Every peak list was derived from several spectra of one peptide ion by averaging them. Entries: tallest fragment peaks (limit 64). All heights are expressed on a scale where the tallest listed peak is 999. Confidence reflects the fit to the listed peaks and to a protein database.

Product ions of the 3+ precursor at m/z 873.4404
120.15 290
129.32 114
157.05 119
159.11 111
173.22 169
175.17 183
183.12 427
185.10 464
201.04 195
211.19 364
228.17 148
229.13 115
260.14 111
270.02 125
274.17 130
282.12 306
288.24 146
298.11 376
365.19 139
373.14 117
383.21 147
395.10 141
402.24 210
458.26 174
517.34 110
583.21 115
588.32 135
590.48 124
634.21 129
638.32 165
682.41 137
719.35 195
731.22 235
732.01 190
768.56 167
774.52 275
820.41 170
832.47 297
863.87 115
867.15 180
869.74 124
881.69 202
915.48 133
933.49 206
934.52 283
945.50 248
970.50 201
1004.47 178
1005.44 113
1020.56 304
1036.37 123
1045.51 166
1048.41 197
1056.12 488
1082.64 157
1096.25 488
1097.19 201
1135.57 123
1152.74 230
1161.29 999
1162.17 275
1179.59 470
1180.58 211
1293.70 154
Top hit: (+42.01)-AALPLATAEVC(+57.02)DANPHLIMNGELR [99%]
PTMs: acetylation on the N-terminus and carbamidomethylation on C11 | Chemical formula: C112H184N32O36S2 | Theoretical neutral mass: 2617.2992 Da | Residues whose order the peaks leave open: A1-A2, T7-A8, E9-V10, C11-A13, N20-E22
Peak assignments: a2 or y1-H2O at 157.05 | y1 at 175.17 | b2 at 185.10 | y2 at 288.24 | b3 at 298.11 | b4 at 395.10 | y5 at 588.32 | y10^2+ at 590.48 | y6 at 719.35 | y14^2+ at 820.41 | y7 at 832.47 | y16^2+ at 934.52 | y8 at 945.50 | y18^2+ at 1020.56 | y19^2+ at 1056.12 | y9 at 1082.64 | y21^2+ at 1161.29 | y10 at 1179.59 | y10 13C at 1180.58 | y11 at 1293.70

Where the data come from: The sample is from Zea mays. Fragmentation method: HCD. Expect fragment mass errors of up to 0.5 m/z.